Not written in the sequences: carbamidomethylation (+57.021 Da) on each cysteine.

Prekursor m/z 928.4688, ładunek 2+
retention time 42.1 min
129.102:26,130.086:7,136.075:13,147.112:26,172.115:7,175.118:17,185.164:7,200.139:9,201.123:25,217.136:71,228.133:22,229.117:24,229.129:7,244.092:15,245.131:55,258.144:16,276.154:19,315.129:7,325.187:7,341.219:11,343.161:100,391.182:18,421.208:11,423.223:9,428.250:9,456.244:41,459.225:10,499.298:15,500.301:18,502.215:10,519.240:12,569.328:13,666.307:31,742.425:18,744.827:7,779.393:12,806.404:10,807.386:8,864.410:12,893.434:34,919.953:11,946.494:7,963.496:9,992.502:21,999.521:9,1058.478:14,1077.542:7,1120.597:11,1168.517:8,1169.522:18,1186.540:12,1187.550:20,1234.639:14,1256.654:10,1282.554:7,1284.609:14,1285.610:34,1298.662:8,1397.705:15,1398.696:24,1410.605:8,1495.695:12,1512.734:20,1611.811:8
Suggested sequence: MLVDYNKVNIFQDEK
Confidence: very strong, 99%
Modified residues: none
Formula: C83H130N20O26S
Calculated monoisotopic mass: 1854.9186 Da
Mass error: +2.4 ppm
Intensity explained: 49%
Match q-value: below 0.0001
Observed mass: 1854.923 Da
Fragment assignments:
129.102:26 [y1-18],130.086:7 [y1-17],136.075:13 [Imm-Y],147.112:26 [y1],172.115:7 [unassigned],175.118:17 [unassigned],185.164:7 [unassigned],200.139:9 [int. NI-28],201.123:25 [unassigned],217.136:71 [a2],228.133:22 [int. NI],229.117:24 [unassigned],229.129:7 [unassigned],244.092:15 [int. QD],245.131:55 [b2],258.144:16 [y2-18],276.154:19 [y2],315.129:7 [unassigned],325.187:7 [unassigned],341.219:11 [unassigned],343.161:100 [unassigned],391.182:18 [y3],421.208:11 [unassigned],423.223:9 [unassigned],428.250:9 [unassigned],456.244:41 [unassigned],459.225:10 [b4],499.298:15 [unassigned],500.301:18 [unassigned],502.215:10 [y4-17],519.240:12 [y4],569.328:13 [unassigned],666.307:31 [y5],742.425:18 [unassigned],744.827:7 [unassigned],779.393:12 [y6],806.404:10 [y13(2+)],807.386:8 [unassigned],864.410:12 [unassigned],893.434:34 [y7],919.953:11 [prec-17(2+)],946.494:7 [unassigned],963.496:9 [b8],992.502:21 [y8],999.521:9 [unassigned],1058.478:14 [unassigned],1077.542:7 [b9],1120.597:11 [y9],1168.517:8 [unassigned],1169.522:18 [unassigned],1186.540:12 [unassigned],1187.550:20 [unassigned],1234.639:14 [y10],1256.654:10 [unassigned],1282.554:7 [unassigned],1284.609:14 [unassigned],1285.610:34 [unassigned],1298.662:8 [unassigned],1397.705:15 [y11],1398.696:24 [unassigned],1410.605:8 [unassigned],1495.695:12 [y12-17],1512.734:20 [y12],1611.811:8 [y13]

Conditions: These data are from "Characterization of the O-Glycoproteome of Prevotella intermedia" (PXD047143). The sample is from Prevotella intermedia ATCC 25611 = DSM 20706. Experimental condition: strain: ATCC 25611. Digestion: trypsin. Instrument = Orbitrap Fusion Lumos.